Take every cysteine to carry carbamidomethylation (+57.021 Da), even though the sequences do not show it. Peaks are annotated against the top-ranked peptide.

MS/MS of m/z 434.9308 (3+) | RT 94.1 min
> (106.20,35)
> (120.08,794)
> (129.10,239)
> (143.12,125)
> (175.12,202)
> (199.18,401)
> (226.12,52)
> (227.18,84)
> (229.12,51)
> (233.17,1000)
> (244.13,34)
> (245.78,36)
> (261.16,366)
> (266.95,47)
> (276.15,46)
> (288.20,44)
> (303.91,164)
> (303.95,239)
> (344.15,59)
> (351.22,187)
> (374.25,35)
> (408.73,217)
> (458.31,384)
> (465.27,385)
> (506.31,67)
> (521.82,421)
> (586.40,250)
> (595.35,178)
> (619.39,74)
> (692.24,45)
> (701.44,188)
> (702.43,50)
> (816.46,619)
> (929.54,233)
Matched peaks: y1 175.12, y2 288.20, y4 458.31, y5 586.40, y6 701.44, y6²⁺ 351.22, y7 816.46, y7²⁺ 408.73, y8 929.54, y8²⁺ 465.27, y9²⁺ 521.82, y10²⁺ 595.35, b2 261.16, b3 374.25, a2 233.17, internal-II-CO 199.18, internal-II 227.18, internal-ID 229.12, internal-DK 244.13, internal-IDD 344.15, imm(F) 120.08
Candidates:
* LFIIDDKGILR (99%)
Molecular formula: C61H103N15O16 | Monoisotopic mass: 1301.7707 Da | Error: -0.1 ppm | Cleavages seen: 9 of 10 | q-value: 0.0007 | Source protein: Peroxiredoxin-1 (Prdx1, P35700) | Location: 130-140 | Measured neutral mass: 1301.771 Da | Order not fixed by the main ion series: G8-I9

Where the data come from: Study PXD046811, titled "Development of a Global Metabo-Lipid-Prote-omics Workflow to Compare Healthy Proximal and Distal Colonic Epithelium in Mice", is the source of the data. The sample originates from Mus musculus. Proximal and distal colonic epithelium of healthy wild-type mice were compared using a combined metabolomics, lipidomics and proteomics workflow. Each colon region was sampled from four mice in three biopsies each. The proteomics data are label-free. Sample details: genotype: wild type; health: healthy. Proteins were digested with trypsin. Acquisition details: instrument Q Exactive HF-X, fragmentation HCD.